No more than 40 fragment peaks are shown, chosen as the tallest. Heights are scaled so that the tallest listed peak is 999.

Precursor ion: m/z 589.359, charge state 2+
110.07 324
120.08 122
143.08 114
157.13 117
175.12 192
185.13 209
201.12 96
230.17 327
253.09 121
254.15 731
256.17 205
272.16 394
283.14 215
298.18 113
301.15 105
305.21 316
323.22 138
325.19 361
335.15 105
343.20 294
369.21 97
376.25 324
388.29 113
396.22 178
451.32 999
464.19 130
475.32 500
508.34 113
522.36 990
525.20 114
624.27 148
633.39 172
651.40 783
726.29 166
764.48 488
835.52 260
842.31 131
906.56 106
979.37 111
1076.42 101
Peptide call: ASIAALEAK(tmtpro)
Posterior probability: 0.95
Mods: a TMTpro tag on K9
Formula: C46[13C]7H93N11[15N]2O16
Bonds covered: 6 of 8
From protein: Myosin-9 (Myh9, Q8VDD5)
Precursor neutral mass: 1176.703 Da
Stretches of unproven order: A1-I3
Fragment ions: 143.08 -> internal-AA, 157.13 -> internal-IA-CO, 185.13 -> internal-IA, 201.12 -> internal-SI, 254.15 -> b3-H2O, 256.17 -> internal-IAA, 272.16 -> b3, 305.21 -> tag ion, 325.19 -> b4-H2O, 343.20 -> b4, 396.22 -> b5-H2O, 451.32 -> y1, 522.36 -> y2, 633.39 -> y3-H2O, 651.40 -> y3, 764.48 -> y4, 835.52 -> y5, 906.56 -> y6

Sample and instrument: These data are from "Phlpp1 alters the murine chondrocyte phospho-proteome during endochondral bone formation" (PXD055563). Organism of origin: Mus musculus. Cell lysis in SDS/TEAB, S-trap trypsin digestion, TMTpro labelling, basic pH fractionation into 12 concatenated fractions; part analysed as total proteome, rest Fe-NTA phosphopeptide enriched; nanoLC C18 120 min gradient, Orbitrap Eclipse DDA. Experimental condition: material: chondrocytes; extract: total protein (unenriched); fraction: 09. The protease used was trypsin.